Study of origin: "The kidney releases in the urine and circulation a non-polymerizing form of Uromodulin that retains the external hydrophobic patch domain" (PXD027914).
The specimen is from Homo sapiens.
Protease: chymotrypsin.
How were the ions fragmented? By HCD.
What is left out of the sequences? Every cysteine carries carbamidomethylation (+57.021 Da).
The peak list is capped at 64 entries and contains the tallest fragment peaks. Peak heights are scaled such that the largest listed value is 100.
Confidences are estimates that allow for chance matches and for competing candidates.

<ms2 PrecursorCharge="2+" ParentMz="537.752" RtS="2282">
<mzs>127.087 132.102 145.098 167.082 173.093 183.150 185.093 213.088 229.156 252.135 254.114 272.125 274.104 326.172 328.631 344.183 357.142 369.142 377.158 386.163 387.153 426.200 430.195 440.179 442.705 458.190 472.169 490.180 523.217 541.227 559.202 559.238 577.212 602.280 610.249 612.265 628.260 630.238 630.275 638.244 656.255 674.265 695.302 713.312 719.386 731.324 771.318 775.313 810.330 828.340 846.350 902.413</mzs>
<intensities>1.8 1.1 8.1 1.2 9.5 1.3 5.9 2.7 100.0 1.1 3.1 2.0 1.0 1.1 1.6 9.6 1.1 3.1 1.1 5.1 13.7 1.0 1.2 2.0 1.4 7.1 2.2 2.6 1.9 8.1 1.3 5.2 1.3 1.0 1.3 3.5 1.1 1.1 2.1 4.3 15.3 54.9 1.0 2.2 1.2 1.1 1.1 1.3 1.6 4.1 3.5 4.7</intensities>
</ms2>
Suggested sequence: ATPSSN[Deamidated]ATDPL
Est. probability: 0.99
Elemental formula: C44H71N11O20; Theoretical neutral mass: 1073.4877 Da; Intensity explained: 64%; Species: Homo sapiens; Stretches of unproven order: A1-T2, P3-N6
Labelled peaks: {"y2": 229.156, "internal PSSN[Deamidated]": 387.153, "y3": 344.183, "b2": 173.093, "a2": 145.098, "b6-H2O": 541.227, "internal PSSN[Deamidated]A": 458.190, "internal PS": 185.093, "b6": 559.238, "y9": 902.413, "b9-H2O": 828.340, "b7-H2O": 612.265, "b9": 846.350, "internal PSS-H2O": 254.114, "internal DP": 213.088, "b8-H2O": 713.312, "b7": 630.275, "internal PSS": 272.125, "internal PS-H2O": 167.082, "b8": 731.324, "y3-H2O": 326.172, "y1": 132.102, "b3-H2O": 252.135, "b5-H2O": 426.200, "a7": 602.280, "internal SN[Deamidated]A": 274.104}